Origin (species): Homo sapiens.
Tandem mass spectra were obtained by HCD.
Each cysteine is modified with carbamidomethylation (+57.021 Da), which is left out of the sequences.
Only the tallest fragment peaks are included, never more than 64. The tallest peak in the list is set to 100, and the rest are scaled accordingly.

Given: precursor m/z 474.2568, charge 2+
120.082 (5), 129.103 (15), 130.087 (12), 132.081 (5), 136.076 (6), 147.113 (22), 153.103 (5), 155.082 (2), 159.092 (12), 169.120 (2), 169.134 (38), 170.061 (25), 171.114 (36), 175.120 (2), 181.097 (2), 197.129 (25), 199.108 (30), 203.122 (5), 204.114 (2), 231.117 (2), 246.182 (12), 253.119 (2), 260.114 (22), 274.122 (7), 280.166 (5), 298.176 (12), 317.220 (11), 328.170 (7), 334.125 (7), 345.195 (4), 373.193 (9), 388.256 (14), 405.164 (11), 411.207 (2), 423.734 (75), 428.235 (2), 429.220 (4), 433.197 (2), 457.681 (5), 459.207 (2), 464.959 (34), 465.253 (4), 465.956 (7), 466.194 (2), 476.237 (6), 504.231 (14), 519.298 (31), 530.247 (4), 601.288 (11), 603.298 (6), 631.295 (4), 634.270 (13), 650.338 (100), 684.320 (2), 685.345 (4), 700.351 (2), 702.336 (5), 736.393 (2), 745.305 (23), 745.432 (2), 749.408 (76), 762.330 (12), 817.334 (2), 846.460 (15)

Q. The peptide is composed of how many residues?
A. Residues: 9.

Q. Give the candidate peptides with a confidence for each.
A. TPVMMAAVK
Certainty: firm
Alternatives: none found

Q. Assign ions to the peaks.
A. 129.103: y_1-H2O, 130.087: y_1-NH3, 147.113: y_1, 169.134: PV-CO internal, 171.114: a_2, 181.097: b_2-H2O, 197.129: PV internal, 199.108: b_2, 203.122: VM-CO internal, 231.117: VM internal, 246.182: y_2, 274.122: MAA internal, 280.166: b_3-H2O, 298.176: b_3, 317.220: y_3, 328.170: PVM internal, 334.125: MMA internal, 373.193: MAAV internal, 388.256: y_4, 405.164: MMAA internal, 411.207: b_4-H2O, 423.734: y_8^2, 429.220: b_4, 433.197: VMMA internal, 465.253: prec-H2O^2, 519.298: y_5, 530.247: PVMMA internal, 601.288: PVMMAA internal, 603.298: a_6, 631.295: b_6, 650.338: y_6, 684.320: b_7-H2O, 702.336: b_7, 749.408: y_7, 846.460: y_8

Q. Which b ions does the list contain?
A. b2, b3, b4, b6 and b7.

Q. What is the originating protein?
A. Zinc finger protein ubi-d4 (DPF2, Q92785), residues 310 to 318.

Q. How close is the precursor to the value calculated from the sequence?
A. The m/z should be 474.2563 in theory, so the error is +1.1 ppm.